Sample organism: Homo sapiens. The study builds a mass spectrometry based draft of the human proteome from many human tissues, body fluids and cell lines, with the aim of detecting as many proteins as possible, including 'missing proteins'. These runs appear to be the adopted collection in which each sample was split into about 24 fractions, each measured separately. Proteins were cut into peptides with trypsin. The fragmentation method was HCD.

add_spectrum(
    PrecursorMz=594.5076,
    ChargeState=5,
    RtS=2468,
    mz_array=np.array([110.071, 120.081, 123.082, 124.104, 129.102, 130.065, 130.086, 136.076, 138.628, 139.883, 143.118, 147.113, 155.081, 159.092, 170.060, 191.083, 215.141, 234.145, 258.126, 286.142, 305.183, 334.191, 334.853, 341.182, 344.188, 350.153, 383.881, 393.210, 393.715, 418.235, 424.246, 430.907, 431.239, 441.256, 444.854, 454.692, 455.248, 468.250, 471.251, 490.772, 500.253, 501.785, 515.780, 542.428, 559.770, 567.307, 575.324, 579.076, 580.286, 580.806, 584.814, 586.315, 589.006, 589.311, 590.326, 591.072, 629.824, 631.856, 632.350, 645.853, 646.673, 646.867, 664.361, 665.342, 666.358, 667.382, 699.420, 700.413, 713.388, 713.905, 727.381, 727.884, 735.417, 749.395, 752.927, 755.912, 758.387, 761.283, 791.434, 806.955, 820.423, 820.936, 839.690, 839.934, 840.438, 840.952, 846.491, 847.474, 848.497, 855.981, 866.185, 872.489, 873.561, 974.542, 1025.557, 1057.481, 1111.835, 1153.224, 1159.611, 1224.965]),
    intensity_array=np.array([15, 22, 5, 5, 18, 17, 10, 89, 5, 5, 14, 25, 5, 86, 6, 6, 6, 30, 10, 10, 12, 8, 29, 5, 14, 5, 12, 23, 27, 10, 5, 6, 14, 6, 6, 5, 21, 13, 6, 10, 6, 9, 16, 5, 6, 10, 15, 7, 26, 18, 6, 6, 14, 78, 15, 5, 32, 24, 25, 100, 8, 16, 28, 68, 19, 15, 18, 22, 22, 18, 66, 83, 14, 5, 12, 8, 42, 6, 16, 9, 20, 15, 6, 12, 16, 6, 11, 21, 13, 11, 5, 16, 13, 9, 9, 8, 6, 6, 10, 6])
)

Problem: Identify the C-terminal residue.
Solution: K, lysine.

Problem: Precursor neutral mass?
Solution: That works out to 2967.502 Da: (m/z − 1.00728) × 5.

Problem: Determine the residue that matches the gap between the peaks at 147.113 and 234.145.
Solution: Subtraction gives 87.032, which matches the residue mass of serine (S) (87.032).

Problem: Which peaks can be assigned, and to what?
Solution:
b10^2	645.853
immonium Y	136.076
immonium W	159.092
b11^2 iso1	727.884
b9^2	589.311
y13^2	665.342
b11^2	727.381
y14^2	758.387
y12^2	629.824
y2	234.145
y6	664.361
b6^2	393.715
y11^2	580.286
b5-NH3	632.350
y1	147.113
b9^3	393.210
immonium F	120.081
b12^2	820.423
b9-NH3^2	580.806
y1-H2O	129.102
b8^2	515.780
immonium H	110.071
y7	735.417
b8^3	344.188
y4	468.250
y3	305.183
AVD internal	286.142
WA internal	258.126
y1-NH3	130.086
y5	567.307
b9-H2O	1159.611
b10^3	430.907
YW internal	350.153

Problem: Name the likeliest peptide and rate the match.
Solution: RQARHHPFFLYWAVDATHAPVYASK (99%)

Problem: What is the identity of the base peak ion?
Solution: m/z 645.853 corresponds to b10^2, i.e. the first 10 residues (RQARHHPFFL), charge 2+.

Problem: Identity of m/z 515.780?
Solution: The ion b8^2 gives the peak at m/z 515.780; it corresponds to the first 8 residues (RQARHHPF), charge 2+.

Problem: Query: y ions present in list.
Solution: y1, y2, y3, y4, y5, y6, y7, y11, y12, y13 and y14.